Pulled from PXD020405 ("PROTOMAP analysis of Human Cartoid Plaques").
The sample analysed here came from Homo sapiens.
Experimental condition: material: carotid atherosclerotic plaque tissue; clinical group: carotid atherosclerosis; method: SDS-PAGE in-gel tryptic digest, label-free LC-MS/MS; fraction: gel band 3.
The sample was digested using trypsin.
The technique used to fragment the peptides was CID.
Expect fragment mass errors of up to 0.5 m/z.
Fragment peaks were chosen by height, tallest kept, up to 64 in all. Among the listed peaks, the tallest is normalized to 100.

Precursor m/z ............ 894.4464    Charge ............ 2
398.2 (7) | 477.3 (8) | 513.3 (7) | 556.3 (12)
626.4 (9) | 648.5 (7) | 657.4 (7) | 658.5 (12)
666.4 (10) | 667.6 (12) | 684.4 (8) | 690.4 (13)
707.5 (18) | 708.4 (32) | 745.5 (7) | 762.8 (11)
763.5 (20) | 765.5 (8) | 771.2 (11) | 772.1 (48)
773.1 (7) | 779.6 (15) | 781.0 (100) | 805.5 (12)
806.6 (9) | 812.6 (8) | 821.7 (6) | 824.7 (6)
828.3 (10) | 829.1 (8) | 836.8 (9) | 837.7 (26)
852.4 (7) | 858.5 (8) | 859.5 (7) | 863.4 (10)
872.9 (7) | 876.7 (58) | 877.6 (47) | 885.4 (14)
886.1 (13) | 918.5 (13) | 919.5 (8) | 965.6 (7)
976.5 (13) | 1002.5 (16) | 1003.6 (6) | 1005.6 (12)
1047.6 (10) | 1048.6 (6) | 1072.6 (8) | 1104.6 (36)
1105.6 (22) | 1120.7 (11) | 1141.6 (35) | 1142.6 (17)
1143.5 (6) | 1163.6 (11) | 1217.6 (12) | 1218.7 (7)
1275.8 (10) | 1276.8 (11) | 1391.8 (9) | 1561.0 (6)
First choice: DLPETLNELHLDHNK
Probability: 0.85
Monoisotopic mass: 1786.8850 Da
Precursor error: -3.8 ppm
Matched intensity: 19%
Order taken from the database: D1-E4, L6-N7, H13-K15
Labelled peaks: 398.2 y3, 513.3 y4, 556.3 b5, 626.4 y5, 667.6 y11^2+, 745.5 y6-18, 763.5 y6, 765.5 b7-18, 858.5 y7-18, 876.7 y7, 885.4 precursor-18^2+, 1005.6 y8, 1275.8 b11